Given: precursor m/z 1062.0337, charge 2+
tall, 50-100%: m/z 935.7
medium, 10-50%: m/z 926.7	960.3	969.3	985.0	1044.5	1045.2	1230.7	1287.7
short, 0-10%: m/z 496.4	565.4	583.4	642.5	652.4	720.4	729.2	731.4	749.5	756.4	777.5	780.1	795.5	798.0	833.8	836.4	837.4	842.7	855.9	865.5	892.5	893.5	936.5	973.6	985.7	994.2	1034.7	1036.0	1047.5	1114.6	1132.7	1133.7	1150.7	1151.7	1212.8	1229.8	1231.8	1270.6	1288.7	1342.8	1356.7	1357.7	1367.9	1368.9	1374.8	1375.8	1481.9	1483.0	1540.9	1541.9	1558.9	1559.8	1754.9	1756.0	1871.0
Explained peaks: 565.4 y5, 652.4 y6, 749.5 y7, 836.4 y8, 973.6 y9, 1230.7 y12, 1367.9 y13, 1481.9 y14, 798.0 y15++, 969.3 y18++, 642.5 b6, 756.4 b7, 893.5 b8, 1150.7 b11, 1287.7 b12, 1374.8 b13, 1754.9 b17, 935.7 b18++, 985.0 b19++, 731.4 y7-H2O, 1212.8 y12-H2O, 960.3 y18-H2O++, 1132.7 b11-H2O, 1270.6 b12-NH3, 1356.7 b13-H2O, 1540.9 b15-H2O, 926.7 b18-H2O++, 865.5 a8, 837.4 y8 M+1, 1151.7 b11 M+1, 1231.8 y12 M+1, 1288.7 b12 M+1, 1368.9 y13 M+1, 1483.0 y14 M+1, 1756.0 b17 M+1
Suggested sequence: ADVQDLNHGTVHSPSPVDVK[Label:13C(6)15N(2)]
Probability correct: 99%
Mods: a heavy SILAC label on K20
Elemental formula: C84[13C]6H143N25[15N]2O32
Theoretical neutral mass: 2122.0534 Da
Precursor mass error: -0.3 ppm
Matched intensity: 72%
From protein: L-lactate dehydrogenase 2 (ldh2, A6QK89)
Location: 45-64
Species: Staphylococcus aureus
Neutral mass: 2122.053 Da
Residues whose order the peaks leave open: A1-D2, V3-D5, G9-V11, P16-V17

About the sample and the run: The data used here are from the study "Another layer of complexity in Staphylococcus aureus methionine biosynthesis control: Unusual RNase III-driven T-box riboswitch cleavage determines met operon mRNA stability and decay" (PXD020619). organism=Staphylococcus aureus subsp. aureus str. Newman. Recorded for this sample: strain: Newman; material: cells; medium: chemically defined medium without methionine; treatment: methionine addition after methionine deprivation; dose: 10 mM methionine. Proteolysis was carried out with trypsin. MS2 resolution: low (0.5 m/z tolerance).